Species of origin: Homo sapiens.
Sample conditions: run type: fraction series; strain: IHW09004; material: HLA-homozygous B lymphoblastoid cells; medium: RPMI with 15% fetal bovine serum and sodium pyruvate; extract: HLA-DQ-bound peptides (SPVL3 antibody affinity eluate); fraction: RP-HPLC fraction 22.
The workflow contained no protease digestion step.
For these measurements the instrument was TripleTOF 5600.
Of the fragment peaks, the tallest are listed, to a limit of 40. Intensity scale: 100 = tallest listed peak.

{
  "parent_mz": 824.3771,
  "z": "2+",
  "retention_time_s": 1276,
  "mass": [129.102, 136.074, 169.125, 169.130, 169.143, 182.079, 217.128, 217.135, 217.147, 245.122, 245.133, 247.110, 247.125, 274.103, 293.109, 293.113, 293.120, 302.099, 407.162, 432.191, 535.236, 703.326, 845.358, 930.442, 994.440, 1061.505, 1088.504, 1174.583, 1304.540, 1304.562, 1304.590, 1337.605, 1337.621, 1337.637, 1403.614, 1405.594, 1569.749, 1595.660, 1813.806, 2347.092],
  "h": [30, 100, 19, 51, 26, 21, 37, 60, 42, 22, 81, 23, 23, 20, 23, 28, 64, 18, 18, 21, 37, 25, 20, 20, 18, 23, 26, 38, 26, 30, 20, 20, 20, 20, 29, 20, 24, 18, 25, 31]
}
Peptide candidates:
  LMVSEGWKDAGYEY (good, 90%)
Modified residues: none | Chemical formula: C75H106N16O24S | Theoretical neutral mass: 1646.7287 Da | Intensity explained: 33% | Backbone bonds with an ion: 5 of 13 | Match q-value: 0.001 | Source protein: Alpha-galactosidase A (GLA, P06280) | Location: 75-88
Matched peaks: [(136.074, "immonium Y"), (182.079, "y1"), (217.135, "a2"), (245.133, "b2"), (274.103, "internal-SEG"), (293.113, "y2-H2O"), (845.358, "y7"), (1304.540, "y11"), (1337.621, "b12"), (1403.614, "y12")]